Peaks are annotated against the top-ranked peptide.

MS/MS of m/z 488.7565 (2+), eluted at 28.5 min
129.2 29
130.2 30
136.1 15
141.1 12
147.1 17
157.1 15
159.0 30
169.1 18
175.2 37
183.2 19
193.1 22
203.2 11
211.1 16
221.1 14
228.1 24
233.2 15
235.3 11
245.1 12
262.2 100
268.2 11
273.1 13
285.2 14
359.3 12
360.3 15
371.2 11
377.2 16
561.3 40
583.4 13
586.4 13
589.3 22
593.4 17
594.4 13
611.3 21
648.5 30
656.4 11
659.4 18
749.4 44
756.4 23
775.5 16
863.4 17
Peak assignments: 175.2 y1 | 262.2 y2 | 377.2 y3 | 561.3 y5 | 648.5 y6 | 749.4 y7 | 863.4 y8 | 228.1 b2 | 157.1 y1-18 | 245.1 y2-17 | 211.1 b2-17 | 583.4 b6-17
Putative peptide: LNTSALDSR
Chance of being right: 0.99
PTMs: none | Theoretical neutral mass: 975.4985 Da | Mass error: -0.1 ppm | Intensity explained: 43% | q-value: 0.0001 | Measured neutral mass: 975.498 Da | Order not fixed by the main ion series: A5-L6

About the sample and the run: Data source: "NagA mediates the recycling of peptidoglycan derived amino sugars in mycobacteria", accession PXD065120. In terms of species, the sample is from Mycolicibacterium smegmatis. Peptides were generated by digestion with trypsin. Which instrument? Orbitrap Fusion. Fragments were measured at unit resolution, so match them within 0.5 m/z.